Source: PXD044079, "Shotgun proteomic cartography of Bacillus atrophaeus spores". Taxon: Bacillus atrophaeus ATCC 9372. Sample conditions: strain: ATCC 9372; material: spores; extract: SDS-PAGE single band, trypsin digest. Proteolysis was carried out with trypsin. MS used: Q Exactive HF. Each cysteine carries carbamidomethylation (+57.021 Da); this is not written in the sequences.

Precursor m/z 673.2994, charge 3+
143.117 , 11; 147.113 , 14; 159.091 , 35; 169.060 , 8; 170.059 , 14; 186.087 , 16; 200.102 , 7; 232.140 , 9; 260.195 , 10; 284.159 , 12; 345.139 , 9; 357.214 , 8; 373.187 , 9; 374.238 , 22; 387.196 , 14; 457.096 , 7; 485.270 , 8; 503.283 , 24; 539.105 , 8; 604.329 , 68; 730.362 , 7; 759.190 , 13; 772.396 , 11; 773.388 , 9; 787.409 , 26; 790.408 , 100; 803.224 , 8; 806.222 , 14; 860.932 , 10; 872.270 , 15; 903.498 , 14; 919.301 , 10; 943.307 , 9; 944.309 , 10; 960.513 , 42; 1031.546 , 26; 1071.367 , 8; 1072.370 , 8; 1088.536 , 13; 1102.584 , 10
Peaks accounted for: 147.11 (y1), 260.20 (y2), 374.24 (y3), 503.28 (y4), 604.33 (y5), 790.41 (y6), 903.50 (y7), 960.51 (y8), 1031.55 (y9), 1102.58 (y10), 186.09 (b2), 803.22 (b7), 357.21 (y3-NH3), 485.27 (y4-H2O), 772.40 (y6-H2O), 773.39 (y6-NH3), 387.20 (y6-NH3²⁺), 169.06 (b2-NH3), 200.10 (int(AAG)), 345.14 (int(TEN)), 159.09 (imm. W)
Ranked matches:
1) ANNTEYGLAAGLWTENLK with an iron(III) ion in place of three protons (+52.911 Da) (unlocalised) 90%
Organism: Bacillus atrophaeus
Precursor neutral mass: 2016.876 Da